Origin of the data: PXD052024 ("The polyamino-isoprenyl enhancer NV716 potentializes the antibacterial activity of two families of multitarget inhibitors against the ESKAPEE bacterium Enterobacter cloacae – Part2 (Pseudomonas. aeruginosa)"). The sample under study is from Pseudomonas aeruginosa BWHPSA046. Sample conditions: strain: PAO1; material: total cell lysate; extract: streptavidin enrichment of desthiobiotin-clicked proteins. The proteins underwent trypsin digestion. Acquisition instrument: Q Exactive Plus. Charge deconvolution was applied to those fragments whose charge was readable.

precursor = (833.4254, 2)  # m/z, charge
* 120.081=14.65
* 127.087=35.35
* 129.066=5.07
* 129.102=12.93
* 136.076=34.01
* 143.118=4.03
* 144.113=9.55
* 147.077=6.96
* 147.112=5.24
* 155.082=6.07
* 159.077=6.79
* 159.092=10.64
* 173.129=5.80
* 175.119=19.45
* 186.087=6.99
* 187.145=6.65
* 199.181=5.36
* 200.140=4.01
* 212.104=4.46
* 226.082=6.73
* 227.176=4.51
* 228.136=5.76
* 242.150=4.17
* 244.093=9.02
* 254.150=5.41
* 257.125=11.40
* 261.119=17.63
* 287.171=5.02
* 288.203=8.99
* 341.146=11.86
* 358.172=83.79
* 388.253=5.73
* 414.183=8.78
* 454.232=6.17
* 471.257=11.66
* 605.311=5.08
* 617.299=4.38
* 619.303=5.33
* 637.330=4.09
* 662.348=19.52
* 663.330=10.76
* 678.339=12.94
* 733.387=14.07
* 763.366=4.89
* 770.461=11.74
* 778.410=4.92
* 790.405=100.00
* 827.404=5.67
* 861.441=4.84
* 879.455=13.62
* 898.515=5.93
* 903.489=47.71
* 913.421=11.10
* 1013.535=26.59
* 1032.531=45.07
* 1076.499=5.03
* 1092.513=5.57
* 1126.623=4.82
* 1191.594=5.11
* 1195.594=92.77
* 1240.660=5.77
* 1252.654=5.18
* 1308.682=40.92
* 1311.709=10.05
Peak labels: 175.119 = y1 +R | 288.203 = y2 +I | 662.348 = y6 | 733.387 = y7 +A | 790.405 = y8 +G | 903.489 = y9 +I | 1032.531 = y10 +E | 1195.594 = y11 +Y | 1308.682 = y12 +L | 358.172 = b3 +DAK[+43.0058] | 471.257 = b4 +L | 763.366 = b6 +YE | 341.146 = b3-NH3 | 454.232 = b4-NH3 | 617.299 = b5-NH3 | 159.077 = a2 | 129.066 = int GA | 186.087 = int GAG | 242.150 = int IGA | 136.076 = Y immonium
Top hit: DAK[+43.0058]LYEIGAGTSEIR
Probability correct: 0.85
Other contenders: [+43.0058]-DAKLYEIGAGTSEIR (prob. 0.05)
Modifications: carbamylation on K3 | Elemental formula: C71H116N20O26 | Theoretical neutral mass: 1664.8370 Da | Backbone bonds with an ion: 9 of 14 | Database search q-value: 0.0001 | Measured neutral mass: 1664.836 Da | Order taken from the database: D1-K3, G10-E13